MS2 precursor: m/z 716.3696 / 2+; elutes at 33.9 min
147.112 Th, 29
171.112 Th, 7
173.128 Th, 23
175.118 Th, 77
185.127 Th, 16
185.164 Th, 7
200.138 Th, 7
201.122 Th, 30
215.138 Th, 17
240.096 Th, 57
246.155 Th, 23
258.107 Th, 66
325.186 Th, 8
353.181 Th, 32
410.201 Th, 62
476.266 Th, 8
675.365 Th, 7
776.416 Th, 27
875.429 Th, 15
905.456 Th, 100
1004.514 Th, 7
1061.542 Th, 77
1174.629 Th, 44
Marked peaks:
| m/z | ion |
|---|---|
| 147.11 | y1 |
| 171.11 | internal LG |
| 240.10 | b2-H2O |
| 258.11 | b2 |
| 353.18 | b3-H2O |
| 410.20 | b4-H2O |
| 476.27 | y4 |
| 675.37 | y6 |
| 776.42 | y7 |
| 905.46 | y8 |
| 1004.51 | y9 |
| 1061.54 | y10 |
| 1174.63 | y11 |
Best hit: EQLGVETAQIESK
Match confidence: 99%
Modifications: none | Molecular formula: C60H102N16O24 | Theoretical neutral mass: 1430.7253 Da | Precursor error: -0.4 ppm | Matched intensity: 70% | Bond coverage: 8 of 12 | Precursor neutral mass: 1430.725 Da | Order not shown by the fragments: E1-Q2, A8-Q9, I10-S12

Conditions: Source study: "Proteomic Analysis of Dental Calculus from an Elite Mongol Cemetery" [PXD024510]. Recorded for this sample: organism: Homo sapiens; material: dental calculus (archaeological); extract: SP3 protein extraction, trypsin digest. Digestion: trypsin. The mass spectrometer was Q Exactive.